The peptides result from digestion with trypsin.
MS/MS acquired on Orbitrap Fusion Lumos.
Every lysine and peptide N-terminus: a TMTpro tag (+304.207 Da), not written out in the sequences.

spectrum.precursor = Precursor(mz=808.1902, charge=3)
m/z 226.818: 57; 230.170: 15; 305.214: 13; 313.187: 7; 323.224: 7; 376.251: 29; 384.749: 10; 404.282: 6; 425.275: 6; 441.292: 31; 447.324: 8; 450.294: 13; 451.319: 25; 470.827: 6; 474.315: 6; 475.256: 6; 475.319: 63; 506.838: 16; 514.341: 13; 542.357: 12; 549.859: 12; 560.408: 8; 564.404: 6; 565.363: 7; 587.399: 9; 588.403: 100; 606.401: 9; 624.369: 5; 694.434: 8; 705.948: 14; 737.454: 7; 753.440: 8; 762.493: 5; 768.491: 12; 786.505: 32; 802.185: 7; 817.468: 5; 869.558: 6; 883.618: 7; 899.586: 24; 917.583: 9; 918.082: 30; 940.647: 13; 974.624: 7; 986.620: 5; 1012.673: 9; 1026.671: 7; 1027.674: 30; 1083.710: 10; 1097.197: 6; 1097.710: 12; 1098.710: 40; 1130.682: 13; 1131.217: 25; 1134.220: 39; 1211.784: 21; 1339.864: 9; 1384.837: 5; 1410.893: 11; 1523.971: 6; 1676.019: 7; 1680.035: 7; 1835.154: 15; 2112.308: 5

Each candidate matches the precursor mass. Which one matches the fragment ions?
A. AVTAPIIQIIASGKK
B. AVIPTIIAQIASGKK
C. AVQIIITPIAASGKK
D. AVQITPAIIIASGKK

B fits best.

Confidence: 99%
Fragment ions:
588.403	b3
475.319	b2
1098.710	y5
786.505	b5
918.082	y12(2+)
1027.674	y4
376.251	b1
451.319	y1
899.586	b6
1211.784	parent(2+)
1835.154	y12
705.948	y8(2+)
514.341	y4(2+)
305.214	whole tag
940.647	y3
549.859	y5(2+)
768.491	b5-H2O
1410.893	y8
1083.710	b8
1012.673	b7
1339.864	y7
606.401	y6(2+)
560.408	a3
447.324	a2
974.624	y13(2+)
802.185	parent-H2O(3+)
883.618	y2
313.187	internal IAQ
470.827	y3(2+)
1523.971	y9
869.558	y11(2+)
425.275	internal IPTI
762.493	y9(2+)
986.620	b14(2+)
624.369	internal PTIIAQ